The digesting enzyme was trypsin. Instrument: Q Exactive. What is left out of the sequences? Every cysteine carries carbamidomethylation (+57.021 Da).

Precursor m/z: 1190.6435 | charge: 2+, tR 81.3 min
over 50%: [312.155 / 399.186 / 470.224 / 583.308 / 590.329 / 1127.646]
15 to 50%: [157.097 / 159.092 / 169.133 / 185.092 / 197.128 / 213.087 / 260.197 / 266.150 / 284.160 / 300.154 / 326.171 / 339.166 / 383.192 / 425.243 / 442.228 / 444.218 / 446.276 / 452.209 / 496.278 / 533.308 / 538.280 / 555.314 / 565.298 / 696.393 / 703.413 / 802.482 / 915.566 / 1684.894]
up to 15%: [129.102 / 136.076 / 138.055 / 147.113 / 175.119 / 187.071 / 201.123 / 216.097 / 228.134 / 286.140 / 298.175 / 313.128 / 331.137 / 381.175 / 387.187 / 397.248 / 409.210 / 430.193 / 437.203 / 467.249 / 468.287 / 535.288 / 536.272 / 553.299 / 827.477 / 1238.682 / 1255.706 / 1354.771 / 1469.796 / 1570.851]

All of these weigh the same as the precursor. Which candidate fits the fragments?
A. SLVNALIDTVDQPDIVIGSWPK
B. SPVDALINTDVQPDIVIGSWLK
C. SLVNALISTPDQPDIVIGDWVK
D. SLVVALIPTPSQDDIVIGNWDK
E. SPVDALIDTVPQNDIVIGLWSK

Option: B; peptide: SPVDALINTDVQPDIVIGSWLK. The number of matched b and y ions is 2 for A, 20 for B, 2 for C, 2 for D and 13 for E.

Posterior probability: 99%
Explained peaks: 147.113 y1 | 260.197 y2 | 446.276 y3 | 533.308 y4 | 590.329 y5 | 703.413 y6 | 802.482 y7 | 915.566 y8 | 1127.646 y10 | 1255.706 y11 | 1354.771 y12 | 1469.796 y13 | 1570.851 y14 | 1684.894 y15 | 185.092 b2 | 284.160 b3 | 399.186 b4 | 470.224 b5 | 583.308 b6 | 696.393 b7 | 129.102 y1-H2O | 1238.682 y11-NH3 | 266.150 b3-H2O | 381.175 b4-H2O | 452.209 b5-H2O | 565.298 b6-H2O | 157.097 a2 | 442.228 a5 | 555.314 a6 | 169.133 int PV-CO | 187.071 int DA | 197.128 int PV | 213.087 int PD | 216.097 int NT | 228.134 int IN | 286.140 int VDA | 300.154 int DAL | 312.155 int PVD | 326.171 int PDI | 383.192 int PVDA | 430.193 int NTDV | 496.278 int PVDAL | 159.092 immonium W